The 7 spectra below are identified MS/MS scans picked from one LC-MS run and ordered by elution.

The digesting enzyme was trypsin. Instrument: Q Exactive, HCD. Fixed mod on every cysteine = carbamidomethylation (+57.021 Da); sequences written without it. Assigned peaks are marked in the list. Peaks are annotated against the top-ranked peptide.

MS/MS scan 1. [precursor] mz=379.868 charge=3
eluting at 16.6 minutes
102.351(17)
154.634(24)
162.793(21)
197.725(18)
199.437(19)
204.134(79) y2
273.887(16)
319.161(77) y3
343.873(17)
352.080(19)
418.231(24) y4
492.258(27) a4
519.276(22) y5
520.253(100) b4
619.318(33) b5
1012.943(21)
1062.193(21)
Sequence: YRAEVTVDGK - very strong, 99%
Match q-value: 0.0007; Residues whose order the peaks leave open: Y1-E4, G9-K10

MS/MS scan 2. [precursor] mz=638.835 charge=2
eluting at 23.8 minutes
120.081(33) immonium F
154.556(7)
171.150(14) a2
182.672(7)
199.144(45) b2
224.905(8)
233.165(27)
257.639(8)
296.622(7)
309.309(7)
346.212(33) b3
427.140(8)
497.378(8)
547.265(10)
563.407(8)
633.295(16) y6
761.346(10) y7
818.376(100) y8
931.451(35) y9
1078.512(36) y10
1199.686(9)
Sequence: VVFIGQSADNAR - strong, 90%
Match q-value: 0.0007; Residues whose order the peaks leave open: S7-R12

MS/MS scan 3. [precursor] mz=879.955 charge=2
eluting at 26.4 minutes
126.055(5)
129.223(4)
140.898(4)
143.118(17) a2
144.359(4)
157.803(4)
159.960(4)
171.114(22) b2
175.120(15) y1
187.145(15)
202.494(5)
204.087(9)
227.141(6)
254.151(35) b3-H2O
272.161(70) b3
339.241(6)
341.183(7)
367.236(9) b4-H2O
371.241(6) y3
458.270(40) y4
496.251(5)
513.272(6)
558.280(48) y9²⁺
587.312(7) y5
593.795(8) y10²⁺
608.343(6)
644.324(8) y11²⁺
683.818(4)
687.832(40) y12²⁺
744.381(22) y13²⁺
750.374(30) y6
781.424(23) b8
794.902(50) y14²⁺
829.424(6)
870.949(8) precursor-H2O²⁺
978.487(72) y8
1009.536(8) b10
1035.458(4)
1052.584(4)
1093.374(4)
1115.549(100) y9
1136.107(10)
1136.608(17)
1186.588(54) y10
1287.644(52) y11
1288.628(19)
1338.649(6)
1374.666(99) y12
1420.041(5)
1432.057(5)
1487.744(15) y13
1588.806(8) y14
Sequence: GITISTAHVEYESPVR - very strong, 99%
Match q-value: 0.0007; Residues whose order the peaks leave open: G1-I2, V9-E10, P14-V15

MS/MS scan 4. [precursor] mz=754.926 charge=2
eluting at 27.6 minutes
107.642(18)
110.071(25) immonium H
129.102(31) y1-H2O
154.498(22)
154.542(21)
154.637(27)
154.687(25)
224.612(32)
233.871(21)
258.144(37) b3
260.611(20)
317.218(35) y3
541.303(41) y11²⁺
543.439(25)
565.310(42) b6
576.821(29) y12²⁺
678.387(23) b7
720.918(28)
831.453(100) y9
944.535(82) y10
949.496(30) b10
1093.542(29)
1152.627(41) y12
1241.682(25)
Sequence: SGLVAHIAEASGVVAK - strong, 90%
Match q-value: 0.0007; Residues whose order the peaks leave open: S1-L3, A8-A10, S11-V13, V14-K16

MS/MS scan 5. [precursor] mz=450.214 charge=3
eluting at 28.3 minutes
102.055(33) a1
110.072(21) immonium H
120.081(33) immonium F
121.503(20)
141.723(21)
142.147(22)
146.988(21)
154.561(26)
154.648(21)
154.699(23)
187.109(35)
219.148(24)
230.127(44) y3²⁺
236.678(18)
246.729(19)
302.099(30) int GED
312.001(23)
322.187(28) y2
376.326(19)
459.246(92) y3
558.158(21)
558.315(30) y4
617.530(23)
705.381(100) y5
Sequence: ENGEDVFVHFR - strong, 90%
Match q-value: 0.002; Residues whose order the peaks leave open: E1-V6, F10-R11

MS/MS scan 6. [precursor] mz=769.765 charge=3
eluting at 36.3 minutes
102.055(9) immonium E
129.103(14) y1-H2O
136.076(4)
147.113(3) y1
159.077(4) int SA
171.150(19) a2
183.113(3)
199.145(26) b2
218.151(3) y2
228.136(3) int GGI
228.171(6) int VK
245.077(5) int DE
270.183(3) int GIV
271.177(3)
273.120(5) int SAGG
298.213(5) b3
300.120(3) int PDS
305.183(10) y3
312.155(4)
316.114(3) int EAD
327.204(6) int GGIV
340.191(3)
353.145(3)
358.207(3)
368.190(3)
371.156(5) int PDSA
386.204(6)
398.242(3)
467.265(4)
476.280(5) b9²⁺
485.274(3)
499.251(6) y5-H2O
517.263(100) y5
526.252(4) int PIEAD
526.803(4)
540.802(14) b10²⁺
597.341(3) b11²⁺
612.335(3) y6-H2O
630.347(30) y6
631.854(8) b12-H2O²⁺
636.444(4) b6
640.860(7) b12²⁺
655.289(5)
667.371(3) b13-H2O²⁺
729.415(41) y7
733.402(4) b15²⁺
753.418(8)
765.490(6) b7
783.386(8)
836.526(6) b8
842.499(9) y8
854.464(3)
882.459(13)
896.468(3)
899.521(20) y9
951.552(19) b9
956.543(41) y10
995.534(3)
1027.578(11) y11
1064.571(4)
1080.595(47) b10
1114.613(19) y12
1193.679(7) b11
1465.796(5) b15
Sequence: VVVKPIEADEISAGGIVIPDSAK - very strong, 99%
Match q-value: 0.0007; Residues whose order the peaks leave open: K4-I6, P19-D20

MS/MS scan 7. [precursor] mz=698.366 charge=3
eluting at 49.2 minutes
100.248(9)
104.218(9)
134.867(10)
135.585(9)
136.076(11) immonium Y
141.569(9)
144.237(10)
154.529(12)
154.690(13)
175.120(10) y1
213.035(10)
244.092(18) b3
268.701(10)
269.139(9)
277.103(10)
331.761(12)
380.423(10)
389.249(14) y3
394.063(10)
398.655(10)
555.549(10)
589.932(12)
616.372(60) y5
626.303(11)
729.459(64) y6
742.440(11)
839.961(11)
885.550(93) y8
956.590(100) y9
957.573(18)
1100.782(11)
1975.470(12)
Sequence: DGASSIYGSDAIAGVINIITR - strong, 90%
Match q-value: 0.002; Residues whose order the peaks leave open: D1-A3, S4-I12, G14-V15, N17-I18, I19-T20